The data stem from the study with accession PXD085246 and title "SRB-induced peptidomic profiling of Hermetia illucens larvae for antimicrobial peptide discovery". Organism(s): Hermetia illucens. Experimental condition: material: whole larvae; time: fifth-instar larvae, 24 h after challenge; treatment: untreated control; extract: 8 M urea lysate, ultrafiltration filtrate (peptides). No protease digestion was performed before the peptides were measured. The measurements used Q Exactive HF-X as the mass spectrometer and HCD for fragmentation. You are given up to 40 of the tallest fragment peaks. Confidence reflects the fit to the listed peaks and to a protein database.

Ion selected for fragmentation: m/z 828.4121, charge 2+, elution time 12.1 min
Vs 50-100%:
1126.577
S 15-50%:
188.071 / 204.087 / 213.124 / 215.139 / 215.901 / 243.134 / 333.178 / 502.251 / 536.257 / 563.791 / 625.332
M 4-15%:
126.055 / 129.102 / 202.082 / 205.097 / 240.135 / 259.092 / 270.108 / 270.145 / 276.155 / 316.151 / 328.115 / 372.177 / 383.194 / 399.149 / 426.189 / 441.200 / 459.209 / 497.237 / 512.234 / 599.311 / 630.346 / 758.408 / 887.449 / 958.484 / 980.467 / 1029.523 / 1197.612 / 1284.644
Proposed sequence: LEESAPAAEQKPEEK [99%]
Elemental formula: C70H114N18O28 | Monoisotopic mass: 1654.8050 Da | Precursor error: +2.8 ppm | Explained intensity: 63% | From protein: Uncharacterized protein (HERILL_LOCUS12798, A0A7R8YZB4) | Protein's organism: Hermetia illucens | Stretches of unproven order: L1-E2, P12-E13, E14-K15
Ions assigned: 129.102 is y1-H2O; 215.139 is a2; 240.135 is internal APA; 243.134 is b2; 259.092 is internal EE; 276.155 is y2; 372.177 is b3; 441.200 is b4-H2O; 459.209 is b4; 497.237 is internal PAAEQ; 502.251 is y4; 512.234 is b5-H2O; 563.791 is y10++; 599.311 is y11++; 625.332 is internal PAAEQK; 630.346 is y5; 758.408 is y6; 887.449 is y7; 958.484 is y8; 1029.523 is y9; 1126.577 is y10; 1197.612 is y11; 1284.644 is y12